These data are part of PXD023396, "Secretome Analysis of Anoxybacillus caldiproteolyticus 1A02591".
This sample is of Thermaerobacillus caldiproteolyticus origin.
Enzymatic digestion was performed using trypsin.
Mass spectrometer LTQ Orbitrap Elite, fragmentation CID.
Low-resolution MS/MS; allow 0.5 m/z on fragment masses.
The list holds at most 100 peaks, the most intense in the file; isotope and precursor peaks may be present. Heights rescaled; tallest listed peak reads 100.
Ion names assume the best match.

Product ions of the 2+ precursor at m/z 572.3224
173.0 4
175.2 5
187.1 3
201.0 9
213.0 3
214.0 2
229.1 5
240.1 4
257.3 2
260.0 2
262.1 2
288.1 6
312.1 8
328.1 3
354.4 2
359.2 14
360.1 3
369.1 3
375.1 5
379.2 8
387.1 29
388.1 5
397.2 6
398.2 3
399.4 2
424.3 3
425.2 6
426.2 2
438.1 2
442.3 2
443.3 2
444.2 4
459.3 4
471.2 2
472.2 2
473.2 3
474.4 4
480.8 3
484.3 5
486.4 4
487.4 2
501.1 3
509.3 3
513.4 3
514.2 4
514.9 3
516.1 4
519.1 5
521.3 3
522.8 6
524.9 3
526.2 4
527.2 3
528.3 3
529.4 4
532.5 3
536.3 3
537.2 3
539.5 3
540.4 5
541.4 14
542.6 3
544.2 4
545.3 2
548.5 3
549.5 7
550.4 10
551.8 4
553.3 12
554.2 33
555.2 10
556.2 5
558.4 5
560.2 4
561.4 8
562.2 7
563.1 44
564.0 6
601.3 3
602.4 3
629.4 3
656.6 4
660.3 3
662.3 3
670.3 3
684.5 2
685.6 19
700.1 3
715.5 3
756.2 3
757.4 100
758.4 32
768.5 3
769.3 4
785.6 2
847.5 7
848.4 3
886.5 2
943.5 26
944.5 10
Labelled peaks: y1 = 175.2 | y2 = 262.1 | y3 = 375.1 | y5 = 561.4 | y7 = 757.4 | y7++ = 379.2 | y8 = 886.5 | y9 = 943.5 | b2 = 201.0 | b4 = 387.1 | b5 = 484.3 | b7 = 670.3 | b8 = 769.3 | y5-NH3 = 544.2 | b3-H2O = 240.1 | b4-H2O = 369.1 | a4 = 359.2 | precursor-H2O++ = 563.1 | b4 iso1 = 388.1 | y7 iso1 = 758.4 | y9 iso1 = 944.5
Candidate: VTGEPVSVLSR
Match confidence: 99%
Modified residues: none | Chemical formula: C49H86N14O17 | Mass error: +0.6 ppm | Share of listed intensity explained: 48% | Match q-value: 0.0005 | Species: Thermaerobacillus caldiproteolyticus | Neutral mass: 1142.630 Da | Order not fixed by the main ion series: V1-T2